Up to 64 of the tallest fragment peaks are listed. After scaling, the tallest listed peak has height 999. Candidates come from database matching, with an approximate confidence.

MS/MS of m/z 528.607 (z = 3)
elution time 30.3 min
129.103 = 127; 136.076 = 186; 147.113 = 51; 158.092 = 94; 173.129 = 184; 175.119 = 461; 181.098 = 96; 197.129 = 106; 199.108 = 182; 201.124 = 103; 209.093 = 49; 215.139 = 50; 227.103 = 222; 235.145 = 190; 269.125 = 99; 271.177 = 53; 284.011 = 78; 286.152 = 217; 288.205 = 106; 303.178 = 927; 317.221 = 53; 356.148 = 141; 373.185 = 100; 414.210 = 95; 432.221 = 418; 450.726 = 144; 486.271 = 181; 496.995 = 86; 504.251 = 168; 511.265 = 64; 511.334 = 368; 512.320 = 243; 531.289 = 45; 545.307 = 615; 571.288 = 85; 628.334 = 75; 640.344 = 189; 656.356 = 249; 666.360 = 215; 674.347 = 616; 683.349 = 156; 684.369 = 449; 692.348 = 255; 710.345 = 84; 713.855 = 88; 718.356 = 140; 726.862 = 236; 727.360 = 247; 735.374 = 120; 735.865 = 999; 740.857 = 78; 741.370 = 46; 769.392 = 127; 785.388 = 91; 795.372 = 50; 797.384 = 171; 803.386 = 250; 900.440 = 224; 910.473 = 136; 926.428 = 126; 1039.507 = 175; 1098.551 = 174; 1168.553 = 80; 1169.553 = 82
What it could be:
#1 LSQ[Deamidated]RPTPEELEQR | near certain
Monoisotopic mass: 1582.7951 Da; Matched intensity: 69%; Bonds covered: 10 of 12; Source protein: Phosphatase and actin regulator 4 (PHACTR4, Q8IZ21); Position in protein: 589-601; Taxon: Homo sapiens; Neutral mass: 1582.799 Da; Stretches of unproven order: Q3-R4, P5-T6
Marked peaks:
y1 175.12
y2 303.18
y3 432.22
y4 545.31
y5 674.35
y6 803.39
y7 900.44
y7++ 450.73
y9 1098.55
y11++ 692.35
y12++ 735.87
b2 201.12
b4 486.27
b6 684.37
b8 910.47
b9 1039.51
y1-NH3 158.09
y2-NH3 286.15
y3-H2O 414.21
y6-H2O 785.39
y11-H2O++ 683.35
y12-H2O++ 726.86
b6-H2O 666.36
a2 173.13
int PT-H2O 181.10
int PT 199.11
int PE-H2O 209.09
int PE 227.10
int PEE 356.15
int SQ[Deamidated]R 373.19
y12-H2O++ iso1 727.36

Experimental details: The biological material was derived from Homo sapiens. Digestion of the proteins employed trypsin. Fragmentation = HCD.